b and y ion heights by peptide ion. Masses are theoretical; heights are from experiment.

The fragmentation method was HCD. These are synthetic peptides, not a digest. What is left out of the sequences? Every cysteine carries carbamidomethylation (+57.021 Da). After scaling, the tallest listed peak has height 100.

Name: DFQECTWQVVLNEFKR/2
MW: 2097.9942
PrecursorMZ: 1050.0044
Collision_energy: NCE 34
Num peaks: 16
175.119 47 y1
263.103 28 b2
303.214 9 y2
391.161 39 b3
450.282 29 y3
520.204 38 b4
579.325 25 y4
693.368 45 y5
806.452 57 y6
905.520 100 y7
1004.589 79 y8
1132.647 88 y9
1318.727 70 y10
1419.774 53 y11
1579.805 38 y12
1708.848 26 y13

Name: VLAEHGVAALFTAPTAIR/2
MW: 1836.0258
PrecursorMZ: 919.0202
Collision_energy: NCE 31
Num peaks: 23
175.119 16 y1
213.160 15 b2
284.197 5 b3
413.239 6 b4
550.298 19 b5
557.341 13 y5
607.320 27 b6
628.378 11 y6
706.388 24 b7
712.904 47 y14++
729.425 21 y7
777.425 19 b8
812.944 13 y16++
848.462 16 b9
876.494 39 y8
961.547 13 b10
989.578 26 y9
1060.615 45 y10
1108.615 5 b11
1131.652 84 y11
1209.663 8 b12
1230.720 26 y12
1287.742 100 y13

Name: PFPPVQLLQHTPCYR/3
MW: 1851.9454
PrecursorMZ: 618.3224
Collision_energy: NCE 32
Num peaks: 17
175.119 3 y1
245.128 14 b2
298.136 3 y4++
417.190 3 y6++
595.266 32 y4
658.332 3 y10++
696.313 12 y5
707.867 4 y11++
756.393 31 y12++
804.919 100 y13++
833.372 12 y6
878.454 3 y14++
961.431 9 y7
1074.515 6 y8
1187.599 3 y9
1315.658 3 y10
1511.779 2 y12

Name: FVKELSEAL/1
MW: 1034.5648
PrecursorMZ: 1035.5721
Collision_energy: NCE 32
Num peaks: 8
247.144 10 b2
375.239 15 b3
504.282 100 b4
617.366 25 b5
704.398 12 b6
789.435 20 y7
833.440 7 b7
904.477 14 b8

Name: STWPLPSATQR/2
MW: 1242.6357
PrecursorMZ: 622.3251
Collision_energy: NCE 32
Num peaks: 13
175.119 3 y1
189.087 2 b2
330.177 14 y6++
386.719 1 y7++
435.246 3 y8++
472.219 2 b4
475.262 2 y4
528.285 9 y9++
562.294 3 y5
659.347 65 y6
772.431 11 y7
869.484 100 y8
1055.563 4 y9

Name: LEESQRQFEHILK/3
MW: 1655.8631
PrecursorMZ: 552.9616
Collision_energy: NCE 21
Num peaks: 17
147.113 2 y1
243.134 26 b2
260.197 2 y2
372.177 3 b3
436.217 2 b7++
509.751 1 b8++
510.340 2 y4
535.809 2 y8++
574.273 1 b9++
599.838 2 y9++
639.382 1 y5
642.802 2 b10++
643.354 13 y10++
699.344 6 b11++
707.875 100 y11++
755.886 6 b12++
772.397 35 y12++

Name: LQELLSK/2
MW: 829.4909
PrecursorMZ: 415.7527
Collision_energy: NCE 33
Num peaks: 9
147.113 40 y1
234.145 95 y2
242.150 51 b2
347.229 73 y3
371.193 18 b3
460.313 3 y4
484.277 4 b4
589.356 100 y5
717.414 33 y6

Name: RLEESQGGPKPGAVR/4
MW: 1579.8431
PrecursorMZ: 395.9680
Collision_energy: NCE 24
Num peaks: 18
175.119 3 y1
242.154 1 y7+++
250.153 6 y5++
261.161 2 y8+++
270.192 9 b2
308.158 3 b5++
322.854 2 y10+++
362.727 7 y7++
391.238 9 y8++
399.235 19 b3
402.246 3 y4
419.748 100 y9++
483.778 11 y10++
499.299 26 y5
527.294 6 y11++
528.278 31 b4
591.815 1 y12++
615.310 14 b5